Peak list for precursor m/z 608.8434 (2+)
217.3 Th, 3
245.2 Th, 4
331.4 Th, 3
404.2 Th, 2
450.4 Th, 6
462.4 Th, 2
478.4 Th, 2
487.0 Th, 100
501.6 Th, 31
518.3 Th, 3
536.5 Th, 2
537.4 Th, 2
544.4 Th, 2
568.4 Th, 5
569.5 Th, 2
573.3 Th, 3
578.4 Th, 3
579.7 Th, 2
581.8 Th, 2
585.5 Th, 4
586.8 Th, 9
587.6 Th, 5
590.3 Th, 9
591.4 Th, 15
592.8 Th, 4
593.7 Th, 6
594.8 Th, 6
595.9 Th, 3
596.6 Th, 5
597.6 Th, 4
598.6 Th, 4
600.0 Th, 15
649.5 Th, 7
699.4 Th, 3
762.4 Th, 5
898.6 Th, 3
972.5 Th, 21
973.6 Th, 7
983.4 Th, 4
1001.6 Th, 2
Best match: MLPLLMNGLSK (99%)
PTMs: none
Chemical formula: C54H97N13O14S2
Calculated monoisotopic mass: 1215.6719 Da
Precursor error: +0.3 ppm
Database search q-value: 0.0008
Source protein: SED5-binding protein 2 (SFB2, P53953)
Location: 665-675
Organism: Saccharomyces cerevisiae
Neutral mass: 1215.672 Da
Residues whose order the peaks leave open: M1-L2, P3-L4, G8-L9, S10-K11
Fragment assignments: 487.0 [y9++] | 972.5 [y9] | 600.0 [prec-H2O++] | 973.6 [y9 isotope] | 568.4 [b5] | 762.4 [y7] | 245.2 [b2] | 983.4 [b9] | 518.3 [y5] | 699.4 [b6] | 404.2 [y4] | 569.5 [b5 isotope]

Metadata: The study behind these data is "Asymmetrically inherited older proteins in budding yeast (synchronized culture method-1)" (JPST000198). The material is from Saccharomyces cerevisiae. Recorded for this sample: material: mother cells; treatment: alpha-factor synchronization; time: one cell cycle after G1 release; fraction: fraction 22. Proteins were subjected to digestion with trypsin. These spectra were measured on LTQ Orbitrap. Fragment m/z values are accurate only to about 0.5.